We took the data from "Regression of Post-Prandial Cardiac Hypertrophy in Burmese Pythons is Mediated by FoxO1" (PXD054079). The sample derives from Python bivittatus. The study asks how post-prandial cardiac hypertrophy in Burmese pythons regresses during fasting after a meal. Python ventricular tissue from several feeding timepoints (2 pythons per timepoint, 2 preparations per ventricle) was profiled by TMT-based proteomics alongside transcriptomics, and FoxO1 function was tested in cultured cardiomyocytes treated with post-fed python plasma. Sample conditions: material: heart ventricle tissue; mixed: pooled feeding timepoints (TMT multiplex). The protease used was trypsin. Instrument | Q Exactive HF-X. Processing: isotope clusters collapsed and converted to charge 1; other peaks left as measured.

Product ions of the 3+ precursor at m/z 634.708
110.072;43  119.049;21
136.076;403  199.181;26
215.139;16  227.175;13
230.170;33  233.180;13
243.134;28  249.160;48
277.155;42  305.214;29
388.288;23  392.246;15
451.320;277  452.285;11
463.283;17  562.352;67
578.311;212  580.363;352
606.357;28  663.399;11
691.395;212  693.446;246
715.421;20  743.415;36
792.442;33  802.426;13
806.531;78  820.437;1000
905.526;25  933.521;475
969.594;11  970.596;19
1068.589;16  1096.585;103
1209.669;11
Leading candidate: (tmtpro)-SADIEIYLLEK(tmtpro) - almost certain
Modifications: a TMTpro tag on the N-terminus and a TMTpro tag on K11 | Monoisotopic mass: 1901.1007 Da | Matched intensity: 94% | From protein: Myosin heavy chain, cardiac muscle isoform isoform X3 (LOC103050634, A0A9F2QWV4) | Location: 349-359 | Observed mass: 1901.102 Da | Cleavage: one end was not made by the enzyme
Assigned peaks: b5 at 820.437, b6 at 933.521, Imm-Y at 136.076, y2 at 580.363, y1 at 451.320, y3 at 693.446, b3 at 578.311, b4 at 691.395, b7 at 1096.585, y4 at 806.531, y2-18 at 562.352, internal IY-28 at 249.160, internal IY at 277.155, a5 at 792.442, whole tag at 305.214, internal IE at 243.134, internal LL-28 at 199.181, a6 at 905.526, b2 at 463.283, internal IE-28 at 215.139, a7 at 1068.589, b1 at 392.246, internal LL at 227.175, b5-18 at 802.426, y5 at 969.594, a4 at 663.399, b8 at 1209.669